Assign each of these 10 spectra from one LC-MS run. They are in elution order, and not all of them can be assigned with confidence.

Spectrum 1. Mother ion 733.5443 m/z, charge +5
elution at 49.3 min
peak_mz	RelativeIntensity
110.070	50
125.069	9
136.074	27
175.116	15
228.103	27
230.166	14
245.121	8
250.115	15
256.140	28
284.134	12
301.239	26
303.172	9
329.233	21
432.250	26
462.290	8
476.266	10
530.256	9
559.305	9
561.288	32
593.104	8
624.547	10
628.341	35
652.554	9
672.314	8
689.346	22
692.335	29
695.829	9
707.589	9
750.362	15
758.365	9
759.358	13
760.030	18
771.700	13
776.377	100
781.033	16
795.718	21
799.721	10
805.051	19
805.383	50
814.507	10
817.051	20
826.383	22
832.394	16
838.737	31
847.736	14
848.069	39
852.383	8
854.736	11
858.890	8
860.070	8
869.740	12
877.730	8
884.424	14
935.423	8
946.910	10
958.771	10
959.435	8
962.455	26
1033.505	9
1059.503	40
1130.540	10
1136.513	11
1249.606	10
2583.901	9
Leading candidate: (+229.16)-VM(+15.99)TDVAGNPEEERRAEFYHQPWSQEAVSR
Confidence in the match: probable, 90%
Other candidates: nothing close
Mods: a TMT 6/10/11-plex tag on the N-terminus and oxidation on M2; Elemental formula: C155[13C]4H240N45[15N]O52S; Share of listed intensity explained: 53%; Bond coverage: 13 of 28
Identified fragments: H immonium (110.07), Y immonium (136.07), y1 (175.12), tag ion (230.17), y2-NH3 (245.12), int(PW-CO) (256.14), int(PW) (284.13), a1 (301.24), b1 (329.23), y4 (432.25), b2 (476.27), y9++ (530.26), b3-H2O (559.31), y5 (561.29), b4-CH4SO (628.34), y6-NH3 (672.31), y6 (689.35), b4 (692.34), y7-H2O (758.37), y18+++ (759.36), y7 (776.38), b19+++ (826.38), y21+++ (877.73), y8 (962.46), b8 (1033.51), y9 (1059.50)

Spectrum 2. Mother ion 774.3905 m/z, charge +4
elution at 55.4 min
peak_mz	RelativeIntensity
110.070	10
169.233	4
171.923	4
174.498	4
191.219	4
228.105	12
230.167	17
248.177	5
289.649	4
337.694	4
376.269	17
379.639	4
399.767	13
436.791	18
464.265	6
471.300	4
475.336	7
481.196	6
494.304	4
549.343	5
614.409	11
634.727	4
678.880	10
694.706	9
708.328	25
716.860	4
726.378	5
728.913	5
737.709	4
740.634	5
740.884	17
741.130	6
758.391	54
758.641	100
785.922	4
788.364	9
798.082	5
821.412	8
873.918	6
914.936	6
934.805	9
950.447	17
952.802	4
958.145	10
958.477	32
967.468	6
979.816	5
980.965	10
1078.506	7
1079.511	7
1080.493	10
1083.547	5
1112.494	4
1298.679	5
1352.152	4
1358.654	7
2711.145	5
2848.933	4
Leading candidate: (+229.16)-YAEDLEQPERDVATNM(+15.99)DQIRVK(+229.16)
Confidence in the match: probable, 90%
Other candidates: nothing close
Mods: a TMT 6/10/11-plex tag on the N-terminus, oxidation on M16 and a TMT 6/10/11-plex tag on K22; Elemental formula: C126[13C]8H218N34[15N]2O45S; Share of listed intensity explained: 54%; Bond coverage: 11 of 21
Identified fragments: tag ion (230.17), y1 (376.27), y5++ (436.79), b2 (464.27), y2 (475.34), y6++ (494.30), y3-NH3 (614.41), b4 (708.33), p-CH4SO++++ (758.39), p-CH4SO++++ isotope (758.64), b11++ (788.36), b5 (821.41), b14-H2O++ (914.94), b6 (950.45), b15++ (980.97), b7 (1078.51), b7 isotope (1079.51)

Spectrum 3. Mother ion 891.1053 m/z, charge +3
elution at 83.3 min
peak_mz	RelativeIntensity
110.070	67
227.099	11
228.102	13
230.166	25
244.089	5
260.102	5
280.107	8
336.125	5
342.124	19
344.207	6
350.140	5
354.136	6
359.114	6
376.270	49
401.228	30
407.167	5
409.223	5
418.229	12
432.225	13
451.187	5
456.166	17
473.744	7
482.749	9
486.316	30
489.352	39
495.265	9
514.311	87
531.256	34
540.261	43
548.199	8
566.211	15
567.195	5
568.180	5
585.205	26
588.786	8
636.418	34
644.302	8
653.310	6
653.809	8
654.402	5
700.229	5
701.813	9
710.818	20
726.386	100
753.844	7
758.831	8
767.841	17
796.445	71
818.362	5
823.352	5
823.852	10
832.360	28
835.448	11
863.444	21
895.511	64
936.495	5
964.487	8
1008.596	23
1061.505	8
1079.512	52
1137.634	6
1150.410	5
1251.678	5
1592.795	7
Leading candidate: (+229.16)-NGLPDHTDPEDNEIVC(+57.02)FLK(+229.16)
Confidence in the match: secure, 99%
Other candidates: nothing close
Mods: a TMT 6/10/11-plex tag on the N-terminus, carbamidomethylation on C16 and a TMT 6/10/11-plex tag on K19; Elemental formula: C111[13C]8H185N27[15N]2O38S; Share of listed intensity explained: 93%; Bond coverage: 17 of 18
Identified fragments: H immonium (110.07), int(PE) (227.10), tag ion (230.17), int(NE) (244.09), int(VC(+57.02)) (260.10), int(DHT-H2O) (336.13), int(DPE) (342.12), b1 (344.21), int(PDH) (350.14), int(DHT) (354.14), int(EDN) (359.11), y1 (376.27), b2 (401.23), int(VC(+57.02)F) (407.17), b6++ (432.23), int(PDHT) (451.19), int(PEDN) (456.17), b7-H2O++ (473.74), b7++ (482.75), a3 (486.32), y2 (489.35), b3 (514.31), b8-H2O++ (531.26), b8++ (540.26), int(PDHTD) (566.21), int(PEDNE) (585.21), b9++ (588.79), y3 (636.42), b10-H2O++ (644.30), b10++ (653.31), b10++ isotope (653.81), b11-H2O++ (701.81), b11++ (710.82), b5 (726.39), b12-H2O++ (758.83), b12++ (767.84), y4 (796.45), b13-H2O++ (823.35), b13-NH3++ (823.85), b13++ (832.36), a6 (835.45), b6 (863.44), y5 (895.51), a7 (936.50), b7 (964.49), y6 (1008.60), b8-H2O (1061.51), b8 (1079.51), y7 (1137.63), y8 (1251.68), y11 (1592.80)

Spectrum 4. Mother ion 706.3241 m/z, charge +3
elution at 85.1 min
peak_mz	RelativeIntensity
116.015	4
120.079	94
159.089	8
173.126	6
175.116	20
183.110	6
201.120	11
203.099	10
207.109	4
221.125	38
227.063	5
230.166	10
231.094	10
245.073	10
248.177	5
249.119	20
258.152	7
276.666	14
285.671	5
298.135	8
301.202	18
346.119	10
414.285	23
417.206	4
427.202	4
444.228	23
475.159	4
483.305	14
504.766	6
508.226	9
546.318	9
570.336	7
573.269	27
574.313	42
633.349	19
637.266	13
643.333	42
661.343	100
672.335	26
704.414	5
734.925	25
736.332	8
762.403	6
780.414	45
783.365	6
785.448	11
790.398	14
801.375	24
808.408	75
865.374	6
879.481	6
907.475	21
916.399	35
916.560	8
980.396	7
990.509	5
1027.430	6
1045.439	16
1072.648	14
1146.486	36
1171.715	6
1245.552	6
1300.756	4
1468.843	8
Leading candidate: (+229.16)-ALC(+57.02)SFVTEDEVEWM(+15.99)R
Confidence in the match: secure, 99%
Other candidates: nothing close
Mods: a TMT 6/10/11-plex tag on the N-terminus, carbamidomethylation on C3 and oxidation on M14; Elemental formula: C89[13C]4H142N21[15N]O30S2; Share of listed intensity explained: 79%; Bond coverage: 12 of 14
Identified fragments: F immonium (120.08), W immonium (159.09), int(VT-CO) (173.13), y1 (175.12), int(VT-H2O) (183.11), int(VT) (201.12), int(TE-CO) (203.10), int(ED-H2O) (227.06), tag ion (230.17), int(TE) (231.09), int(ED) (245.07), y2-CH4SO (258.15), b1 (301.20), int(TED) (346.12), b2 (414.29), y3-CH4SO (444.23), int(TEDE) (475.16), y3 (508.23), a3 (546.32), y4-CH4SO (573.27), b3 (574.31), a4 (633.35), y4 (637.27), b4-H2O (643.33), b4 (661.34), y5-CH4SO (672.34), y5 (736.33), a5 (780.41), b5-H2O (790.40), y6-CH4SO (801.38), b5 (808.41), y6 (865.37), a6 (879.48), b6 (907.48), y7-CH4SO (916.40), y7 (980.40), b7-H2O (990.51), y8-CH4SO (1045.44), y9-CH4SO (1146.49), y10-CH4SO (1245.55)

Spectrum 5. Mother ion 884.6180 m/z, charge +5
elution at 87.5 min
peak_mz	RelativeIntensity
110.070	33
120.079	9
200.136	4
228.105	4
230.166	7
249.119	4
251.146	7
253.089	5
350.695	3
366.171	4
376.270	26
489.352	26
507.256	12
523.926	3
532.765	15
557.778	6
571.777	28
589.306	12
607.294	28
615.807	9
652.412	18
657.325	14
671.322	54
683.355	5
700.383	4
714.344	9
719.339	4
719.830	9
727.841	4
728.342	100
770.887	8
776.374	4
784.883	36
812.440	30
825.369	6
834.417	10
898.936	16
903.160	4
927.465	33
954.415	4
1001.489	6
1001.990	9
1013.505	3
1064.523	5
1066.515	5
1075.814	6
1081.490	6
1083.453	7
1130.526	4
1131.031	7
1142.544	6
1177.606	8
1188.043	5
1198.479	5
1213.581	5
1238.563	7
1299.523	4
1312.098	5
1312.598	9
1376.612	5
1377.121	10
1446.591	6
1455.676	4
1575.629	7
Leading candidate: (+229.16)-ARENPSEEAQNLVEFTDEEGYGRYLDLHDC(+57.02)YLK(+229.16)
Confidence in the match: secure, 98%
Other candidates: nothing close
Mods: a TMT 6/10/11-plex tag on the N-terminus, carbamidomethylation on C30 and a TMT 6/10/11-plex tag on K33; Elemental formula: C187[13C]8H294N48[15N]2O65S; Share of listed intensity explained: 85%; Bond coverage: 20 of 32
Identified fragments: H immonium (110.07), F immonium (120.08), tag ion (230.17), int(FT) (249.12), int(LH) (251.15), int(HD) (253.09), b4++ (350.70), int(DLH) (366.17), y1 (376.27), y2 (489.35), b7++ (507.26), y6++ (532.77), b8++ (571.78), y7++ (589.31), b9++ (607.29), y3 (652.41), b10++ (671.32), b4-NH3 (683.36), b4 (700.38), b11-H2O++ (719.34), b11-NH3++ (719.83), b11++ (728.34), b12-NH3++ (776.37), b12++ (784.88), y4 (812.44), b13++ (834.42), b14++ (898.94), y5 (927.47), y14++ (1001.49), y14++ isotope (1001.99), b7 (1013.51), y6 (1064.52), b26+++ (1081.49), y16++ (1130.53), y16++ isotope (1131.03), b8 (1142.54), y7 (1177.61), y17++ (1188.04), b9 (1213.58), y18++ (1238.56), y19++ (1312.10), y19++ isotope (1312.60), y20++ (1376.61), y20++ isotope (1377.12), b11 (1455.68)

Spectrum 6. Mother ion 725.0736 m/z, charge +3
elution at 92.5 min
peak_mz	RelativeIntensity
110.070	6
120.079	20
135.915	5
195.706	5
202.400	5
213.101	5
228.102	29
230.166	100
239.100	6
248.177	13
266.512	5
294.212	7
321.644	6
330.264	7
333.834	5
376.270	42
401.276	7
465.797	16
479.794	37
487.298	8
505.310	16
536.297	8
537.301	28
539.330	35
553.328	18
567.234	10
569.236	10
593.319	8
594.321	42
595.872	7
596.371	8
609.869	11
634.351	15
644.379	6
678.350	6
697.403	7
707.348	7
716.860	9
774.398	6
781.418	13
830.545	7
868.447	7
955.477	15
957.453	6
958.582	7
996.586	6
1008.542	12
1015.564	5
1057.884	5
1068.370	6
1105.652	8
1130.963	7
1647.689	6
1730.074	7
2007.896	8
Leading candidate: (+229.16)-K(+229.16)IEEFLSSFEEK(+229.16)
Confidence in the match: secure, 99%
Other candidates: nothing close
Mods: a TMT 6/10/11-plex tag on the N-terminus, a TMT 6/10/11-plex tag on K1 and a TMT 6/10/11-plex tag on K12; Elemental formula: C92[13C]12H164N17[15N]3O29; Share of listed intensity explained: 46%; Bond coverage: 9 of 11
Identified fragments: F immonium (120.08), tag ion (230.17), b1++ (294.21), y1 (376.27), b4++ (479.79), y2-H2O (487.30), y2 (505.31), b5++ (553.33), b6++ (609.87), y3 (634.35), b7-H2O++ (644.38), y4 (781.42), y5 (868.45), y6 (955.48), b4 (958.58), b5 (1105.65)

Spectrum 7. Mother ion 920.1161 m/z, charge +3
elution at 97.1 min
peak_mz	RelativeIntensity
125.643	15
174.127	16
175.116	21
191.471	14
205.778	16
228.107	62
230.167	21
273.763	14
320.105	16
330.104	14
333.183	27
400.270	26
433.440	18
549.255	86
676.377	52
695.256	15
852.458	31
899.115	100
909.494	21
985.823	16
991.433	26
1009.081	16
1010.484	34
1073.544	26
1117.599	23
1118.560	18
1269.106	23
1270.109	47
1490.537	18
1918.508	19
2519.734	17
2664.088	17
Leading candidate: (+229.16)-GIFEPFGRIESIQLM(+15.99)MDSETGR
Confidence in the match: uncertain, 55%
Other candidates: (+229.16)-GIFEPFGRIESIQLMM(+15.99)DSETGR (outside chance, 35%)
Identified fragments, taking the likeliest candidate: y1 (175.12), tag ion (230.17), y3 (333.18), b2 (400.27), y5 (549.26), b4 (676.38), b13++ (852.46), y9-CH4SO (991.43)

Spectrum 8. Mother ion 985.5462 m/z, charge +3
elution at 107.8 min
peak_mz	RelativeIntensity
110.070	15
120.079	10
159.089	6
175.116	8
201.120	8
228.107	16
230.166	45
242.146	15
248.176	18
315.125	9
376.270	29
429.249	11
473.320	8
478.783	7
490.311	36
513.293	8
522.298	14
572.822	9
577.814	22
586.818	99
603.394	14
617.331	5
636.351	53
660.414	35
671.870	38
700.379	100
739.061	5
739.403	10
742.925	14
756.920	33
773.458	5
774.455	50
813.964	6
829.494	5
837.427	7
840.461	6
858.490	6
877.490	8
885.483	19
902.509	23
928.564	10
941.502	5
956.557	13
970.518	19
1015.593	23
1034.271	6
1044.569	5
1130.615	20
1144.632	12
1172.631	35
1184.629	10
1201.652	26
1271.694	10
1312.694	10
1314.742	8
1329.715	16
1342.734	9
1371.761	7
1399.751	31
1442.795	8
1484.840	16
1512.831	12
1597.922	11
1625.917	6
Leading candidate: (+229.16)-RASELAVSEVAGLLQADLQNGLNK(+229.16)
Confidence in the match: secure, 99%
Other candidates: nothing close
Mods: a TMT 6/10/11-plex tag on the N-terminus and a TMT 6/10/11-plex tag on K24; Elemental formula: C122[13C]8H222N34[15N]2O41; Share of listed intensity explained: 85%; Bond coverage: 18 of 23
Identified fragments: tag ion (230.17), int(LQ) (242.15), int(QAD) (315.13), y1 (376.27), b6++ (429.25), b7++ (478.78), y2 (490.31), b8-H2O++ (513.29), b8++ (522.30), b9-H2O++ (577.81), b9++ (586.82), y3 (603.39), b10++ (636.35), y4 (660.41), b11++ (671.87), b12++ (700.38), b13++ (756.92), y5 (774.46), b6-NH3 (840.46), b15++ (877.49), y6-NH3 (885.48), y6 (902.51), a7 (928.56), b7 (956.56), b17++ (970.52), y7 (1015.59), y8 (1130.62), a9 (1144.63), b9 (1172.63), y9-NH3 (1184.63), y9 (1201.65), b10 (1271.69), y10-NH3 (1312.69), a11 (1314.74), y10 (1329.72), b11 (1342.73), a12 (1371.76), b12 (1399.75), y11 (1442.80), a13 (1484.84), b13 (1512.83), a14 (1597.92), b14 (1625.92)

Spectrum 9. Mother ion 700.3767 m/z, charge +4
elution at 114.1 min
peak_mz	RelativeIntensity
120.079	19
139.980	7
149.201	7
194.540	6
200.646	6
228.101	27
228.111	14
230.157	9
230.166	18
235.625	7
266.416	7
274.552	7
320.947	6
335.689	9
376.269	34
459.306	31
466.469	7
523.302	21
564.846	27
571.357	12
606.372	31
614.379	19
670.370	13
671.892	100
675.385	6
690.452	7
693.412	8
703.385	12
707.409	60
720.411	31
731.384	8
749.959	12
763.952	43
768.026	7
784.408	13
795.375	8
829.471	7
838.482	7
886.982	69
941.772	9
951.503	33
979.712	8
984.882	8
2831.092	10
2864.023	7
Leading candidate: (+229.16)-VELEAK(+229.16)VDALMDEINFM(+15.99)K(+229.16)
Confidence in the match: secure, 99%
Other candidates: nothing close
Mods: a TMT 6/10/11-plex tag on the N-terminus, a TMT 6/10/11-plex tag on K6, oxidation on M17 and a TMT 6/10/11-plex tag on K18; Elemental formula: C116[13C]12H211N24[15N]3O37S2; Share of listed intensity explained: 72%; Bond coverage: 13 of 17
Identified fragments: F immonium (120.08), tag ion (230.17), y3++ (335.69), y1 (376.27), y2-CH4SO (459.31), y2 (523.30), b6++ (564.85), b3 (571.36), y3-CH4SO (606.37), b7++ (614.38), y3 (670.37), b8++ (671.89), b9++ (707.41), y4-CH4SO (720.41), b10++ (763.95), y4 (784.41), b11++ (829.47), b12++ (886.98), b13++ (951.50)

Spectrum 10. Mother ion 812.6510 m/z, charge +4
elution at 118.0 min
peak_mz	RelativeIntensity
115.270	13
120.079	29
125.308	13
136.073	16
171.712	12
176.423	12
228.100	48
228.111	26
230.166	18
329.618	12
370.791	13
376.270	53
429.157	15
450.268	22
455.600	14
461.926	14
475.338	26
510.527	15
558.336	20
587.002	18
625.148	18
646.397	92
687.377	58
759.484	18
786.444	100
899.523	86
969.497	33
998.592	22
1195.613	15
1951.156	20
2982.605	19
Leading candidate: (+229.16)-SIQEVLVEMTDGGVDYSFEC(+57.02)IGNVK(+229.16)
Confidence in the match: probable, 90%
Other candidates: nothing close
Mods: a TMT 6/10/11-plex tag on the N-terminus, carbamidomethylation on C20 and a TMT 6/10/11-plex tag on K25; Elemental formula: C136[13C]8H229N31[15N]2O47S2; Share of listed intensity explained: 62%; Bond coverage: 10 of 24
Identified fragments: F immonium (120.08), Y immonium (136.07), tag ion (230.17), y1 (376.27), y2 (475.34), b3 (558.34), y4 (646.40), b4 (687.38), y5 (759.48), b5 (786.44), b6 (899.52), b7 (998.59), y8 (1195.61)

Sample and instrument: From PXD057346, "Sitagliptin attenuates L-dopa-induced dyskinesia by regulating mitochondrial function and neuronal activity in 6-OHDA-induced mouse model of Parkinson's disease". Sample origin: Mus musculus. Experimental condition: run type: fraction series; material: striatum; mixed conditions: vehicle + L-dopa and sitagliptin + L-dopa; fraction: fraction 11. The protease used was trypsin. Tandem mass spectra were obtained on Orbitrap Exploris 240 by means of HCD fragmentation.